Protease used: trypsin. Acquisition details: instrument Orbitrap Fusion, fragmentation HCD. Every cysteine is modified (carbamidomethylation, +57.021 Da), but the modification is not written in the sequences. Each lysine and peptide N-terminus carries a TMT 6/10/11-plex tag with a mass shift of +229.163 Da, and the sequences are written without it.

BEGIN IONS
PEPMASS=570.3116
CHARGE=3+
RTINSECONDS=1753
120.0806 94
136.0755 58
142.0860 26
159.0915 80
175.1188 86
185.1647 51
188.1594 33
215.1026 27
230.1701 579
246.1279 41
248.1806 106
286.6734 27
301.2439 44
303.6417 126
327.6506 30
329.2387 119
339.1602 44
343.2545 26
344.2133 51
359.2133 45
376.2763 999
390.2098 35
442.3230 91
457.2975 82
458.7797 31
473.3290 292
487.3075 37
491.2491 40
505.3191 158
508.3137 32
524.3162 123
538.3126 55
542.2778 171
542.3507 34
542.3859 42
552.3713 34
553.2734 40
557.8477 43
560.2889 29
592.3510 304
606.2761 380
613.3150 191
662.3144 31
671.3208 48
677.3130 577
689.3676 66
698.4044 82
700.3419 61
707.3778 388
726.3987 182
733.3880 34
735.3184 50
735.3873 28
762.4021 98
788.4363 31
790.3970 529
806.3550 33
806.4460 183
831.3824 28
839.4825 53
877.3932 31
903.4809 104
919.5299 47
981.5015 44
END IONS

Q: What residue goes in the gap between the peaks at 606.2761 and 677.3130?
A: It works out to 71.0369, which fits alanine (A) (residue mass 71.0371).

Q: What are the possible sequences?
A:
#1 NM(ox)DAIIVDSEK 0.99

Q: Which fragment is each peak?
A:
376.2763	y(1)
505.3191	y(2)
592.3510	y(3)
707.3778	y(4)
806.4460	y(5)
919.5299	y(6)
344.2133	b(1)
491.2491	b(2)
606.2761	b(3)
677.3130	b(4)
790.3970	b(5)
903.4809	b(6)
487.3075	y(2)-H2O
689.3676	y(4)-H2O
788.4363	y(5)-H2O
542.2778	b(3)-CH4SO
613.3150	b(4)-CH4SO
726.3987	b(5)-CH4SO
839.4825	b(6)-CH4SO
762.4021	a(5)
215.1026	internal-VD
230.1701	whole tag